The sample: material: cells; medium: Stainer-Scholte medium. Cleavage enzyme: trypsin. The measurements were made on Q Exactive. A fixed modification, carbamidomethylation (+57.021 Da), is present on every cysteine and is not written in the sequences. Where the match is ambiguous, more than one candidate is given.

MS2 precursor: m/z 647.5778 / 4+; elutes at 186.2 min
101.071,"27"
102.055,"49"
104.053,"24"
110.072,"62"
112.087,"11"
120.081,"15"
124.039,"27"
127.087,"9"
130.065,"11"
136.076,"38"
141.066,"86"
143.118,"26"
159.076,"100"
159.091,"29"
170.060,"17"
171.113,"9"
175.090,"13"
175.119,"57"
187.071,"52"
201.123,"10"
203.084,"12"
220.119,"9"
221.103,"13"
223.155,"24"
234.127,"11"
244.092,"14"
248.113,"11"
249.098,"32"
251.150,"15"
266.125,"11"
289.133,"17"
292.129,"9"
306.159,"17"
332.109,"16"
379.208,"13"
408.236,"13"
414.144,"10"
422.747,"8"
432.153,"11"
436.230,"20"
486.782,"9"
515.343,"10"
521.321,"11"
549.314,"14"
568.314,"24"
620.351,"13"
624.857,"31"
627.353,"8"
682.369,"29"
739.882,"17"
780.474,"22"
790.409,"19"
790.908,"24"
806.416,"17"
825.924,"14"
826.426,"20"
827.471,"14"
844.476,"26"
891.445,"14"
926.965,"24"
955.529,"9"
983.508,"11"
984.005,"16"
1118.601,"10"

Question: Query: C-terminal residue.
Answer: R (arginine).

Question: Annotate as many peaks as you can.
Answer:
175.119 → y1
515.343 → y4
486.782 → y8++
568.314 → y9++
379.208 → y9+++
624.857 → y10++
682.369 → y11++
739.882 → y12++
790.409 → y13++
825.924 → y14++
891.445 → y15++
926.965 → y16++
983.508 → y17++
187.071 → b2
244.092 → b3
806.416 → b8
627.353 → y5-NH3
827.471 → y7-NH3
955.529 → y8-NH3
1118.601 → y9-NH3
159.076 → a2
143.118 → internal GI-CO
171.113 → internal GI
175.090 → internal AM-CO
201.123 → internal TV
203.084 → internal AM
223.155 → internal HI-CO
251.150 → internal HI
266.125 → internal QH
292.129 → internal YQ
332.109 → internal TDD
436.230 → internal GIQH
101.071 → immonium Q
102.055 → immonium E
104.053 → immonium M
110.072 → immonium H
112.087 → immonium R-NH3
136.076 → immonium Y
790.908 → y13++ iso1
826.426 → y14++ iso1
984.005 → y17++ iso1

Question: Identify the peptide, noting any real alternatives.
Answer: GEGIQHIAMATDDIYQTVEALRR
Probability correct: 0.99